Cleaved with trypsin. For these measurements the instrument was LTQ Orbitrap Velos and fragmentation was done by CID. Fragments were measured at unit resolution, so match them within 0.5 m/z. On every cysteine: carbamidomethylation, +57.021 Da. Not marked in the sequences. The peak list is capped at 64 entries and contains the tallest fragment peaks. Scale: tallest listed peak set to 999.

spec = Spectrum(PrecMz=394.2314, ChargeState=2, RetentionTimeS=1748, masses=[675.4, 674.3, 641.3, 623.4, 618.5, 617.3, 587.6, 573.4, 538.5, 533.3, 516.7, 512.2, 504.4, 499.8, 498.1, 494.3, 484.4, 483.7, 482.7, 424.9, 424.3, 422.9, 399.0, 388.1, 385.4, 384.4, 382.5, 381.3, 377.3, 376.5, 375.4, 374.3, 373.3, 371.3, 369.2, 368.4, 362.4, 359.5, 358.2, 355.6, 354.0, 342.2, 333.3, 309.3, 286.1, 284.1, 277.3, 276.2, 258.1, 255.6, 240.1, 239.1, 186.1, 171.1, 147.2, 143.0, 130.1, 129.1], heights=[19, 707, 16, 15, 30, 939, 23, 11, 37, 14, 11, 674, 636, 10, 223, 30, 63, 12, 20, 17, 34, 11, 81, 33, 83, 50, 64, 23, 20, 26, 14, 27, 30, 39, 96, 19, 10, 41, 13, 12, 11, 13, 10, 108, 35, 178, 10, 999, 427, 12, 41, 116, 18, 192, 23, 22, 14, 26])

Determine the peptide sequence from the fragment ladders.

The neutral mass is 786.448 Da for the 2+ precursor at m/z 394.2314.

Here is the y series, read from the C-terminus and starting from water plus a proton (19.018):
y1 147.2: +128.2 = K/Q
y2 276.2: +129.0 = E
y4 504.4: +228.2 = possibly D + L/I, or E + V, or M + P, or N + N (order not shown)
y5 617.3: +112.9 = L/I
y6 674.3: +57.0 = G
How far from the last y ion to MH+? 113.2 = L/I

b series from the N-terminal end, starting value H+ (1.007):
b2 171.1: +170.1 = possibly A + V, or G + L/I (order not shown)
b3 284.1: +113.0 = L/I
b5 512.2: +228.1 = possibly D + L/I, or E + V, or M + P, or N + N (order not shown)
From the end of the b ladder to the whole peptide (MH+, less water): 257.2 = possibly A + W, or C(+57.02) + P, or E + K/Q, or R + T (order not shown)

Sequence with mass gaps: LGL<gap 228.1>E(K/Q). I and L are not distinguished.

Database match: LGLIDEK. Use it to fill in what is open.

228.1 Da is ID, whose residues add up to 228.111.
Its calculated mass is 786.449 Da, and the precursor gives 786.448.

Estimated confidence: 95%
Peak assignments:
y1	147.2
y2	276.2
y4	504.4
y5	617.3
y5(2+)	309.3
y6	674.3
b2	171.1
b3	284.1
b5	512.2
y1-18	129.1
y2-18	258.1
b5-18	494.3
a2	143.0
a4	369.2
a5	484.4
parent-18(2+)	385.4
y5 M+1	618.5
y6 M+1	675.4